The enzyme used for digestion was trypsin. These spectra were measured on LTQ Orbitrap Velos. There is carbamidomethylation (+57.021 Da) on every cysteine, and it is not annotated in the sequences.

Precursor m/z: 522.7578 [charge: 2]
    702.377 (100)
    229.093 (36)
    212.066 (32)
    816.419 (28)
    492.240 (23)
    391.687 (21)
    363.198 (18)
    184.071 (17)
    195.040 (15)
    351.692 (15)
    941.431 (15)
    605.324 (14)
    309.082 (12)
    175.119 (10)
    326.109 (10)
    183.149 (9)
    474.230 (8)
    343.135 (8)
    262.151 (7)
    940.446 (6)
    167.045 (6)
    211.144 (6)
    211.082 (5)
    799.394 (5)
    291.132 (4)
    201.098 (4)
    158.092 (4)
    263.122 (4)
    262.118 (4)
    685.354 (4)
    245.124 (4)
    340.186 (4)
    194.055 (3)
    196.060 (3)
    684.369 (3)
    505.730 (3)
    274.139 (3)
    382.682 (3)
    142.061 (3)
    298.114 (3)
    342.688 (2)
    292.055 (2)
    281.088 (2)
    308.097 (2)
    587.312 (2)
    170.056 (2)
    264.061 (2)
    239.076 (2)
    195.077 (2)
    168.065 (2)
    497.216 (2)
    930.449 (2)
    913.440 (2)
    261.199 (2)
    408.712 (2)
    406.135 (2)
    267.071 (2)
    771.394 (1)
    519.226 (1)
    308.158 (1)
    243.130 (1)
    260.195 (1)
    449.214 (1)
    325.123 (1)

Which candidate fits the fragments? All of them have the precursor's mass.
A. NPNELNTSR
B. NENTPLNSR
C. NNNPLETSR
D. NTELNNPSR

Answer: C
b and y ions matched: 4 for A, 3 for B, 11 for C and 3 for D.

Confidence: 99%
Fragment annotation: 158.092 [y1-NH3] | 175.119 [y1] | 183.149 [PL-CO internal] | 201.098 [a2] | 211.082 [b2-H2O] | 211.144 [PL internal] | 212.066 [b2-NH3] | 229.093 [b2] | 245.124 [y2-NH3] | 262.151 [y2] | 325.123 [b3-H2O] | 326.109 [b3-NH3] | 340.186 [PLE internal] | 342.688 [y6-H2O 2+] | 343.135 [b3] | 351.692 [y6 2+] | 363.198 [y3] | 408.712 [y7 2+] | 474.230 [y4-H2O] | 492.240 [y4] | 587.312 [y5-H2O] | 605.324 [y5] | 684.369 [y6-H2O] | 685.354 [y6-NH3] | 702.377 [y6] | 799.394 [y7-NH3] | 816.419 [y7] | 913.440 [y8-NH3]